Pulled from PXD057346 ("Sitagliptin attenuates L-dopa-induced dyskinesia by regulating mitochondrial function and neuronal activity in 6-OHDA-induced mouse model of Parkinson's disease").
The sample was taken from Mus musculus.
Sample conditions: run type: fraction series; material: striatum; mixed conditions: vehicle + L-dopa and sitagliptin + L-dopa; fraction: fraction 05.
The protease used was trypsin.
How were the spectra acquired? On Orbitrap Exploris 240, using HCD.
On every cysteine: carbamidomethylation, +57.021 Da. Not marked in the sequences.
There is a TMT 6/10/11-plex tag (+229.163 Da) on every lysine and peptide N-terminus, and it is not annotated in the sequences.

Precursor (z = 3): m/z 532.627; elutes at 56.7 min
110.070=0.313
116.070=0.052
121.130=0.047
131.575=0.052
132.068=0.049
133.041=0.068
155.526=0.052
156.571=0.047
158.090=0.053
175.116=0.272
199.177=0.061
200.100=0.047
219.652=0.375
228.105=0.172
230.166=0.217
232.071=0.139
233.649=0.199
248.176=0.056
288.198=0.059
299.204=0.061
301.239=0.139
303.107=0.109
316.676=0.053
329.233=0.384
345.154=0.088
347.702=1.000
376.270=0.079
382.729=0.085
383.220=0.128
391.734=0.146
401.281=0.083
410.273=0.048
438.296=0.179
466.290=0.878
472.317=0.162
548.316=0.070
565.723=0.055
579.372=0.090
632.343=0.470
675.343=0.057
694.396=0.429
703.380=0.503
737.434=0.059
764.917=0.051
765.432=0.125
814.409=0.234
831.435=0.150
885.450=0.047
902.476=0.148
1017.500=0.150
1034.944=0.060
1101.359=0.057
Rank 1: VHLDAQACALLR [99%]
Modifications: only the fixed ones; Molecular formula: C66[13C]4H119N20[15N]O19S; Theoretical neutral mass: 1594.8816 Da; Explained intensity: 80%; Bond coverage: 11 of 11; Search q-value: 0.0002; Precursor neutral mass: 1594.859 Da
Peak annotations:
110.070=0.313 <imm H>
116.070=0.052 <?>
121.130=0.047 <?>
131.575=0.052 <?>
132.068=0.049 <?>
133.041=0.068 <imm C(cam)>
155.526=0.052 <?>
156.571=0.047 <?>
158.090=0.053 <y1-NH3>
175.116=0.272 <y1>
199.177=0.061 <?>
200.100=0.047 <AQ internal>
219.652=0.375 <?>
228.105=0.172 <?>
230.166=0.217 <intact tag>
232.071=0.139 <AC internal>
233.649=0.199 <b2²⁺>
248.176=0.056 <?>
288.198=0.059 <y2>
299.204=0.061 <?>
301.239=0.139 <a1>
303.107=0.109 <ACA internal>
316.676=0.053 <y5²⁺>
329.233=0.384 <b1>
345.154=0.088 <CAL internal>
347.702=1.000 <b4²⁺>
376.270=0.079 <?>
382.729=0.085 <?>
383.220=0.128 <b5²⁺>
391.734=0.146 <?>
401.281=0.083 <y3>
410.273=0.048 <?>
438.296=0.179 <a2>
466.290=0.878 <b2>
472.317=0.162 <y4>
548.316=0.070 <?>
565.723=0.055 <?>
579.372=0.090 <b3>
632.343=0.470 <y5>
675.343=0.057 <?>
694.396=0.429 <b4>
703.380=0.503 <y6>
737.434=0.059 <a5>
764.917=0.051 <?>
765.432=0.125 <b5>
814.409=0.234 <y7-NH3>
831.435=0.150 <y7>
885.450=0.047 <y8-NH3>
902.476=0.148 <y8>
1017.500=0.150 <y9>
1034.944=0.060 <?>
1101.359=0.057 <?>